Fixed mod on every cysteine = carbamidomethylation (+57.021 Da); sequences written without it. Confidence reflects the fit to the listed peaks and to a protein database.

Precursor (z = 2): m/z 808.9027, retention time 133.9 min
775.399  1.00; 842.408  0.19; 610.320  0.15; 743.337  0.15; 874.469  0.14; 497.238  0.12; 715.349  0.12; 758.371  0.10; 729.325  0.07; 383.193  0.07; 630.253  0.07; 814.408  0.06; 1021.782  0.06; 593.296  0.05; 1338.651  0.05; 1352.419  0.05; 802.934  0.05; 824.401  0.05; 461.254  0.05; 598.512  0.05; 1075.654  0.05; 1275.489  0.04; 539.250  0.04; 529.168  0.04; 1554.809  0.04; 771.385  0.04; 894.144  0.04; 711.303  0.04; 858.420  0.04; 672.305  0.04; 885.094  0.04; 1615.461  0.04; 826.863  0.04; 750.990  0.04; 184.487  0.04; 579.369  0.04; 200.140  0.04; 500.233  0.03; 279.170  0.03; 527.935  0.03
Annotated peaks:
y2 279.170
internal PGK(succ) 383.193
internal PGK(succ)N 497.238
b5 500.233
b6-H2O 539.250
internal PGK(succ)NL 610.320
b7 743.337
y6-NH3 758.371
y6 775.399
a8 814.408
b8-H2O 824.401
b8 842.408
y7 874.469
b12 1338.651
Top hit: AAIEDGWVPGK(succ)NLF
Probability: 40%
Precursor neutral mass: 1615.791 Da

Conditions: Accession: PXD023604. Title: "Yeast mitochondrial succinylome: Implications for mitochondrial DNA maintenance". The sample material stems from Saccharomyces cerevisiae. The sample: material: mitochondria (mitoplasts); genotype: wild type; extract: anti-succinyllysine enrichment. Proteins were digested with trypsin. Spectra from LTQ Orbitrap Elite, fragmentation method HCD.